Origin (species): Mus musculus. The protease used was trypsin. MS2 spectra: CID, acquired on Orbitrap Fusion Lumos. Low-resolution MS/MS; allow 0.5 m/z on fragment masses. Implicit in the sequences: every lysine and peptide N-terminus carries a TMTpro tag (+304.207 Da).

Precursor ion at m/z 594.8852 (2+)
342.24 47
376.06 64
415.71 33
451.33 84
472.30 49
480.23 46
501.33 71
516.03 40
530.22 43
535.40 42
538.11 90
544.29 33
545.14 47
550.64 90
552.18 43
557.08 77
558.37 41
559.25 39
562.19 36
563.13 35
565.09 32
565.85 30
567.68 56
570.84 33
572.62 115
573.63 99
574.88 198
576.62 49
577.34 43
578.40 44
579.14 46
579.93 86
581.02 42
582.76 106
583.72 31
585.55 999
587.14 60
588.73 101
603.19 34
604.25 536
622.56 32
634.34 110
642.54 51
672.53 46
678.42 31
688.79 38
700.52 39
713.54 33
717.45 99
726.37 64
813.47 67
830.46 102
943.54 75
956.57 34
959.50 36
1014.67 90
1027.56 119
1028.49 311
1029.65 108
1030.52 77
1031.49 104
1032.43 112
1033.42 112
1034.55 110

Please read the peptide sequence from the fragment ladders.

Charge 2+ and m/z 594.8852 put the neutral mass of the precursor at 1187.756 Da.

b series, N-terminal residue first, counted from a proton (1.007):
b? 604.25: +603.24 = a mass that would fit L/I + W, after taking off the terminal +304.21
b? 717.45: +113.20 = L/I
b? 830.46: +113.01 = L/I
b? 943.54: +113.08 = L/I
b? 1014.67: +71.13 = A
Remainder from the last b ion to MH+ minus water: 156.08 = R

From these steps alone: (603.24 Da)LLLAR. L is written for L/I.

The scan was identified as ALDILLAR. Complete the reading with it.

Gap 603.24 -> (+304.21)-ALD (603.355)
Whole peptide: calculated 1187.756 Da, measured 1187.756.

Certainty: 99%
Identified fragments:
472.30: y(4)
604.25: b(3)
717.45: b(4)
813.47: y(7)
830.46: b(5)
943.54: b(6)
1014.67: b(7)